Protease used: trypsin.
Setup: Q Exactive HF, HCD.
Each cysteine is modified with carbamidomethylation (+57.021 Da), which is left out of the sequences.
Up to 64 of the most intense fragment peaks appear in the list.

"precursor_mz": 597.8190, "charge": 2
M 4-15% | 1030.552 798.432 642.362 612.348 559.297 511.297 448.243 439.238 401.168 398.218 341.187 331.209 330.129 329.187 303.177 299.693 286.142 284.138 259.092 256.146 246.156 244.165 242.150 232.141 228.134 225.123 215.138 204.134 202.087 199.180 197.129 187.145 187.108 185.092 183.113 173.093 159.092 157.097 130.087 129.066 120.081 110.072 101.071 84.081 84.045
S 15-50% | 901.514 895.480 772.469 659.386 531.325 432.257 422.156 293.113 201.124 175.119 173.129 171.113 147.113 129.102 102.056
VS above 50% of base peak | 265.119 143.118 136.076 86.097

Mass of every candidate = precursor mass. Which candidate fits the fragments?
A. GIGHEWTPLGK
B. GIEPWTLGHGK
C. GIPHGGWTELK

Answer: B
The matched b and y ions number 4 for A, 9 for B and 2 for C.

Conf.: secure
What each peak is: a2 at 143.118, imm(L/I) at 86.097, b2 at 171.113, imm(E) at 102.056, y1 at 147.113, y1-H2O at 129.102, y8 at 895.480, y2-NH3 at 187.108, y6 at 612.348, imm(H) at 110.072, imm(K-NH3) at 84.081, y8(2+) at 448.243, imm(E-H2O) at 84.045, y4 at 398.218, y1-NH3 at 130.087, y7 at 798.432, y2 at 204.134, imm(W) at 159.092, y5 at 511.297, y8-H2O(2+) at 439.238